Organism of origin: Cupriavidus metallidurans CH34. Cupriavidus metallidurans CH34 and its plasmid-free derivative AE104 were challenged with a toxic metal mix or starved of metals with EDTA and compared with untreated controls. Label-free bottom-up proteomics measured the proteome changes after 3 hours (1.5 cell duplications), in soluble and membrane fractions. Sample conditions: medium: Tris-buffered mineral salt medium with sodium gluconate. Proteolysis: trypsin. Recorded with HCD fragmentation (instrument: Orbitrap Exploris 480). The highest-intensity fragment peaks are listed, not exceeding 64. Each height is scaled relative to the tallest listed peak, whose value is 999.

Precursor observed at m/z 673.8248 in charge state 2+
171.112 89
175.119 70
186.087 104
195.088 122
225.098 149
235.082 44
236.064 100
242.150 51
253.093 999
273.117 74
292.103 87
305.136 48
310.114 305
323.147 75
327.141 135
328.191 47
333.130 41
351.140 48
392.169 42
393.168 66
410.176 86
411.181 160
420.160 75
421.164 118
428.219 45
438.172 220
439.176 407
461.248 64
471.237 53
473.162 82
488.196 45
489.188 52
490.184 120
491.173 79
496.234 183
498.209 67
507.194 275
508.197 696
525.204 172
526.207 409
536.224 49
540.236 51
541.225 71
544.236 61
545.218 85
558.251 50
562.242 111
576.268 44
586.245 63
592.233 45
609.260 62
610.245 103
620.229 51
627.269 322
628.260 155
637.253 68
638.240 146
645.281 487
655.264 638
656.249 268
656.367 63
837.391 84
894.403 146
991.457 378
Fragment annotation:
175.119,y1 +R
461.248,y4 +QTG
576.268,y5 +D
837.391,y8 +GGF
894.403,y9 +G
991.457,y10 +P
496.234,y10²⁺
171.112,b2 +IG
242.150,b3 +A
Interpretation: IGANPGGGFDQTGR - 0.90
Calculated monoisotopic mass: 1345.6375 Da
Mass error: -1.8 ppm
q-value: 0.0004
Protein's organism: Cupriavidus metallidurans
Observed mass: 1345.635 Da
Cleavage: one end was not made by the enzyme